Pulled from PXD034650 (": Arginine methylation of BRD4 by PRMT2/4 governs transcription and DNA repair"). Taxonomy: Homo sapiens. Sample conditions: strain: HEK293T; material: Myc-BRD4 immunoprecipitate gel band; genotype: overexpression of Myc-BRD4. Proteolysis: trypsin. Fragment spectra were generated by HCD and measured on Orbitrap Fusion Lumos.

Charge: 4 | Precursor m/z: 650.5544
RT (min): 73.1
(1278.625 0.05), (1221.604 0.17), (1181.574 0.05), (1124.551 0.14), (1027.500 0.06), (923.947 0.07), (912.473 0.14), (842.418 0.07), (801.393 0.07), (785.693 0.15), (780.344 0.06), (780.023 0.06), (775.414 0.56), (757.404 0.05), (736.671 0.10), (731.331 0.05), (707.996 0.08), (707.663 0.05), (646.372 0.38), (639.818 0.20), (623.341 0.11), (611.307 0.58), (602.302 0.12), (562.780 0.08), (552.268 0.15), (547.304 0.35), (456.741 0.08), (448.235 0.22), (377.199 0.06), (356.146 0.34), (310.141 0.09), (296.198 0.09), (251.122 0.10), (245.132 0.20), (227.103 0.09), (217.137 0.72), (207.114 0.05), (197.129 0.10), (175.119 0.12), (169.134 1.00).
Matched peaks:
y1 175.119
y3 377.199
y4 448.235
y5 547.304
y6 646.372
y7 775.414
y8 912.473
y8++ 456.741
y9 1027.500
y10 1124.551
y10++ 562.780
y11 1221.604
y11++ 611.307
y14++ 842.418
y15++ 923.947
y17+++ 707.663
y18+++ 736.671
y19+++ 785.693
b2 245.132
y7-H2O 757.404
y11-H2O++ 602.302
a2 217.137
int PPD 310.141
y17+++ isotope 707.996
Candidate: LMFSNC(cam)YK(cam)YNPPDHEVVAMAR (confidence 0.70)
Neutral mass: 2598.188 Da